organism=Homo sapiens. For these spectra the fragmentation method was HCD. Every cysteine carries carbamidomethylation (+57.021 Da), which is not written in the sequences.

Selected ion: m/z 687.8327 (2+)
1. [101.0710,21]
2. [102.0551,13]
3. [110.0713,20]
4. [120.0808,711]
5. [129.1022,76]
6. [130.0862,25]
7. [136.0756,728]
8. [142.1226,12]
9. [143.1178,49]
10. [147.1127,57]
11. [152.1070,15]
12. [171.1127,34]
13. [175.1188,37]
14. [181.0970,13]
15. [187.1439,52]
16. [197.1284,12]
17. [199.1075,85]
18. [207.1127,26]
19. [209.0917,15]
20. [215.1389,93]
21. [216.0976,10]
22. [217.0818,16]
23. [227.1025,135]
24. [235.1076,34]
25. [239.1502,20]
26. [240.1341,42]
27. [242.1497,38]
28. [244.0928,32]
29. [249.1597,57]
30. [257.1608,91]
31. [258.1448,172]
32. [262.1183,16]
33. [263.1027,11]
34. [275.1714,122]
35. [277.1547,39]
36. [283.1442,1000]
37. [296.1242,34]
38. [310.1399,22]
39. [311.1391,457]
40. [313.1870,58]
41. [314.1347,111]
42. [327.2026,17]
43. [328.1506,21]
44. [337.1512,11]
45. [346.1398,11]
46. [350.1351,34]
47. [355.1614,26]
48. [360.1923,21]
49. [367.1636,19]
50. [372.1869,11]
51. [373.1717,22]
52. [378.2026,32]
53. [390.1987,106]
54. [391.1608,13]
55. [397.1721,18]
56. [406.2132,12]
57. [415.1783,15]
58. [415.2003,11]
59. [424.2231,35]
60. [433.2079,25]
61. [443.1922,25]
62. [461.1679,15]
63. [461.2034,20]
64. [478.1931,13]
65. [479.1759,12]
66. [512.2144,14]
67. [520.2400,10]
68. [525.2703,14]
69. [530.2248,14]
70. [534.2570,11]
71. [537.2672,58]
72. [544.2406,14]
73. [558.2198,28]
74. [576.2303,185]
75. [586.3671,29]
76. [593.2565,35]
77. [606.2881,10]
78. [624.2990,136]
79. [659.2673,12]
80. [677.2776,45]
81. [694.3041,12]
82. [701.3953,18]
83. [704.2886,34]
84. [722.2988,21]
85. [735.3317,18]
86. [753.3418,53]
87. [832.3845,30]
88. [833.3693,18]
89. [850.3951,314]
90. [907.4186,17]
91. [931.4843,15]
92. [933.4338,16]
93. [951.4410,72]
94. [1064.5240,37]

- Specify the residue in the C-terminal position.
  Lysine, i.e. K.

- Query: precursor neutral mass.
  The m/z less the proton mass (1.00728), all multiplied by 2, is 1373.651 Da.

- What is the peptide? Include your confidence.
  FYLTPESFDQK
Match probability: 99%

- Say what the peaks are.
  {"101.0710": "immonium Q", "102.0551": "immonium E", "120.0808": "immonium F", "129.1022": "y1-H2O", "130.0862": "y1-NH3", "136.0756": "immonium Y", "147.1127": "y1", "171.1127": "TP-CO internal", "181.0970": "TP-H2O internal", "187.1439": "LT-CO internal", "197.1284": "LT-H2O internal", "199.1075": "TP internal", "207.1127": "SF-CO internal", "209.0917": "PE-H2O internal", "215.1389": "LT internal", "216.0976": "DQ-CO internal", "217.0818": "ES internal", "227.1025": "PE internal", "235.1076": "SF internal", "244.0928": "DQ internal", "249.1597": "YL-CO internal", "257.1608": "y2-H2O", "258.1448": "y2-NH3", "263.1027": "FD internal", "275.1714": "y2", "277.1547": "YL internal", "283.1442": "a2", "296.1242": "PES-H2O internal", "310.1399": "TPE-H2O internal", "311.1391": "b2", "314.1347": "PES internal", "328.1506": "TPE internal", "350.1351": "SFD internal", "360.1923": "YLT-H2O internal", "372.1869": "y3-H2O", "373.1717": "y3-NH3", "378.2026": "YLT internal", "390.1987": "y3", "391.1608": "FDQ internal", "406.2132": "b3-H2O", "424.2231": "b3", "461.2034": "PESF internal", "478.1931": "SFDQ internal", "479.1759": "ESFD internal", "520.2400": "y4-NH3", "525.2703": "b4", "537.2672": "y4", "576.2303": "PESFD internal", "606.2881": "y5-H2O", "624.2990": "y5", "704.2886": "PESFDQ internal", "735.3317": "y6-H2O", "753.3418": "y6", "832.3845": "y7-H2O", "833.3693": "y7-NH3", "850.3951": "y7", "933.4338": "y8-H2O", "951.4410": "y8", "1064.5240": "y9"}

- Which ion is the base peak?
  m/z 283.1442 is assigned as a2, that is, the first 2 residues (FY), charge 1+, minus CO.

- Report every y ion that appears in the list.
  y1, y2, y3, y4, y5, y6, y7, y8 and y9.

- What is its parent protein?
  Beta-parvin (PARVB, Q9HBI1), residues 305 to 315.